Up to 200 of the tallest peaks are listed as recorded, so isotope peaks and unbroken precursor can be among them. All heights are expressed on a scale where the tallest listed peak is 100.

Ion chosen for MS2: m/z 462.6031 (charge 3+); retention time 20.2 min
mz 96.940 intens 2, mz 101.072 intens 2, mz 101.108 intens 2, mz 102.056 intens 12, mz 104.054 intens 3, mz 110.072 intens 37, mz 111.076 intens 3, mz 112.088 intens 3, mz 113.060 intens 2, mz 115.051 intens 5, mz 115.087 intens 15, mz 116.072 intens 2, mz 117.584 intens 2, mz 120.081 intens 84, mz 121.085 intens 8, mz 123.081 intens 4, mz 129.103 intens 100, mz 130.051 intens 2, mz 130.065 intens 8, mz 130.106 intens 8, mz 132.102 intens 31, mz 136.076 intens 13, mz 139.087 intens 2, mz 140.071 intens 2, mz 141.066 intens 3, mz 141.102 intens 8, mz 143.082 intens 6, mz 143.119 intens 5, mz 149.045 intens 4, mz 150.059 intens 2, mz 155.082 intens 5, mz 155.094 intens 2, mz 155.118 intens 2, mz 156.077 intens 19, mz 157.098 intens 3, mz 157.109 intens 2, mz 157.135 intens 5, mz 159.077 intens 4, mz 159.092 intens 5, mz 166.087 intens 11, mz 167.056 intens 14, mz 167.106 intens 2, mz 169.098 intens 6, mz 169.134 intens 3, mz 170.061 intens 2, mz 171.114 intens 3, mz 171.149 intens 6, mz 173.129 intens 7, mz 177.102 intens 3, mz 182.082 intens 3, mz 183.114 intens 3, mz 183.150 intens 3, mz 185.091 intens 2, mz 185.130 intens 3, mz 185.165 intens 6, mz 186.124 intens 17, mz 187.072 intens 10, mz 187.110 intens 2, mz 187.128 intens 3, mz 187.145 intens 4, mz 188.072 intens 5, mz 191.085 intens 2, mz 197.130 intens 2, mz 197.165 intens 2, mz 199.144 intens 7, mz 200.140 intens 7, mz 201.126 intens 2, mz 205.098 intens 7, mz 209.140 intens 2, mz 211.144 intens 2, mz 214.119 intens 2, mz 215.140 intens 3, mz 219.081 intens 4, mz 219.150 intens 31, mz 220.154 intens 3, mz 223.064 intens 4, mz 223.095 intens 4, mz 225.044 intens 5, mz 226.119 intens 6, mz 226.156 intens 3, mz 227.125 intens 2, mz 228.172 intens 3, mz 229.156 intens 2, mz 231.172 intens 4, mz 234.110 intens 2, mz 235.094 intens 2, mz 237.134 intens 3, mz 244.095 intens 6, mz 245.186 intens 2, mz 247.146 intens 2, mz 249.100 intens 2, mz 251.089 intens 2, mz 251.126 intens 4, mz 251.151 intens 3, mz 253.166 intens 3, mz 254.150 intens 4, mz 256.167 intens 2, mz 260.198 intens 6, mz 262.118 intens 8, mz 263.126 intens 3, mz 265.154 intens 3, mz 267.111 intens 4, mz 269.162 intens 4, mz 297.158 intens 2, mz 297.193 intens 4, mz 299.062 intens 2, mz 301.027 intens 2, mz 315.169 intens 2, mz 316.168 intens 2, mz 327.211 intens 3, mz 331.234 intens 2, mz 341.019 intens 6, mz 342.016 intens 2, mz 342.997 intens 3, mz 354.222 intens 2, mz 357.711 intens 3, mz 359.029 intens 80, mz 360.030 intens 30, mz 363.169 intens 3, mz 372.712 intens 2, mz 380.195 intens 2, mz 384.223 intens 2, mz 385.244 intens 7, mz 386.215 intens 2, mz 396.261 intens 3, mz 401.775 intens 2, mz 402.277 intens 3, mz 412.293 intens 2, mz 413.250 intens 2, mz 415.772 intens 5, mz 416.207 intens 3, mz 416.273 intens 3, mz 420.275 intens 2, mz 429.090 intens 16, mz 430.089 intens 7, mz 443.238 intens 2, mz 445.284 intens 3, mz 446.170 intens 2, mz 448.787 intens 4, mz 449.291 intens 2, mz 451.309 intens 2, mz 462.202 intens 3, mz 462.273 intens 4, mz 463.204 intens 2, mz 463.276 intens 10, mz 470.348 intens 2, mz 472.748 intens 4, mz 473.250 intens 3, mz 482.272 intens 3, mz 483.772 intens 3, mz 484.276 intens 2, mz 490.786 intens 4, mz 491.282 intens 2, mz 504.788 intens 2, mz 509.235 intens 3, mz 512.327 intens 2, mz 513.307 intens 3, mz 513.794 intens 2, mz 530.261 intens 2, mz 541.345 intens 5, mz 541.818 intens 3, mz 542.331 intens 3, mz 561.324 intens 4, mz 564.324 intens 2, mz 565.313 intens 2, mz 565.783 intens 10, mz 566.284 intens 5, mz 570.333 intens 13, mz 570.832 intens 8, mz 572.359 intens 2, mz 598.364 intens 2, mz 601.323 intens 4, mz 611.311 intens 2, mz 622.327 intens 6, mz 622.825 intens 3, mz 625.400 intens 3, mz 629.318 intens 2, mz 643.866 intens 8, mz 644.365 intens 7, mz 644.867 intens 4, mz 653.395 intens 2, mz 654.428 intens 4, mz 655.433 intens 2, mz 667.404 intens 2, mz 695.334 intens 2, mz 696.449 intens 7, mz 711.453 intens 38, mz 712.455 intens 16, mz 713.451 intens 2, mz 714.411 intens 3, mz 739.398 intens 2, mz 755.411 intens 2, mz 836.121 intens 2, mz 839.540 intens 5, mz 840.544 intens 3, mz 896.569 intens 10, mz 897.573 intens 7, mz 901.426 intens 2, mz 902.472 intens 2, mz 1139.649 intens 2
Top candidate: VFGGEGKGLRPGVL
Match confidence: 0.99
Chemical formula: C63H104N18O17
Calculated mass: 1384.7827 Da
Matched intensity: 30%
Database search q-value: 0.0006
Protein match: Putative TrmH family tRNA/rRNA methyltransferase YacO (yacO, A0A0K2GJM8)
Residues: 201-214
Interpreted peaks: y1 +L (132.102) | y2 +V (231.172) | y4 +PG (385.244) | y5 +R (541.345) | y6 +L (654.428) | y7 +G (711.453) | y8 +K (839.540) | y8^2 (420.275) | y9 +G (896.569) | y9^2 (448.787) | y10^2 +E (513.307) | y11^2 +G (541.818) | y12 +G (1139.649) | y12^2 (570.333) | y13^2 +F (643.866) | b2 +VF (247.146) | y10-NH3^2 (504.788) | y12-H2O^2 (561.324) | a2 (219.150) | internal GGE (244.095) | internal PGV (254.150) | internal FGG (262.118) | internal EGK-H2O (297.158) | internal EGK (315.169) | internal GLR (327.211) | imm K (101.108) | imm E (102.056) | imm R-NH3 (112.088) | imm F (120.081) | imm F M+1 (121.085) | a2 M+1 (220.154) | y9^2 M+1 (449.291) | y12^2 M+1 (570.832) | y13^2 M+1 (644.365) | y13^2 M+2 (644.867) | y6 M+1 (655.433) | y7 M+1 (712.455) | y8 M+1 (840.544) | y9 M+1 (897.573)

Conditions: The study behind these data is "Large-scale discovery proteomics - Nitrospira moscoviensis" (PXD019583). Organism: Nitrospira moscoviensis. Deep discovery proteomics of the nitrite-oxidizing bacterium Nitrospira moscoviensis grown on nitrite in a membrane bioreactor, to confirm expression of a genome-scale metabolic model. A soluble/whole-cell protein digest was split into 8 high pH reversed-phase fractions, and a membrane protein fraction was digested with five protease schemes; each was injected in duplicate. Conditions of this sample: strain: M-1; genome: NZ_CP011801.1; material: cells; medium: NOB mineral salts medium with nitrite; setting: membrane bioreactor, steady state; extract: membrane protein fraction (DDM solubilised). Proteins were digested with chymotrypsin. The instrument was Q Exactive.